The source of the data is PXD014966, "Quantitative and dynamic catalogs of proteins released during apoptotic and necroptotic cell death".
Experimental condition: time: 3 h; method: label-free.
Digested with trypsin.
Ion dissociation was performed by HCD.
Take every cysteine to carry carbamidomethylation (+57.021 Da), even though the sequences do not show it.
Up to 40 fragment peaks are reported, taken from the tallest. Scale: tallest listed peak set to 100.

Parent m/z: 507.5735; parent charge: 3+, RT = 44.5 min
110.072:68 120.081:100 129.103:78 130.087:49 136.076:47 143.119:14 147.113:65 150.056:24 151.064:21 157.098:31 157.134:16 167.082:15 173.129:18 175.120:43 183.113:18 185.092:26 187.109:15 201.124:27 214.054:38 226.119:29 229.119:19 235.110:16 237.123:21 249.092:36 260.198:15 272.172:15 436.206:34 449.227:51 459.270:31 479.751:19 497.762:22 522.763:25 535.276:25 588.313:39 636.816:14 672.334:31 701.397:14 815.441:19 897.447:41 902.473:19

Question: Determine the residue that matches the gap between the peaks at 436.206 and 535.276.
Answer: Here the gap is 99.070, a match for valine (V) with its residue mass of 99.068.

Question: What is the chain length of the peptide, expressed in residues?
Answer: Peptide length = 13 residues.

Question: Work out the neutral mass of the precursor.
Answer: It is 1519.699 Da, since (m/z − 1.00728) × 3 gives that value.

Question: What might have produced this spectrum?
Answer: TM[Oxidation]LDFPQHVSSDK [confident, 99%]

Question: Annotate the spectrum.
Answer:
110.072	immonium H
120.081	immonium F
129.103	y1-H2O
130.087	y1-NH3
147.113	y1
185.092	b2-CH4SO
187.109	int. VS
201.124	int. LD-CO
226.119	int. PQ
229.119	int. LD
249.092	b2
436.206	y4
449.227	y8++
522.763	y9++
535.276	y5
636.816	y11++
672.334	y6
897.447	y8

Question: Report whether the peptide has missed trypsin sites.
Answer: Count: 0.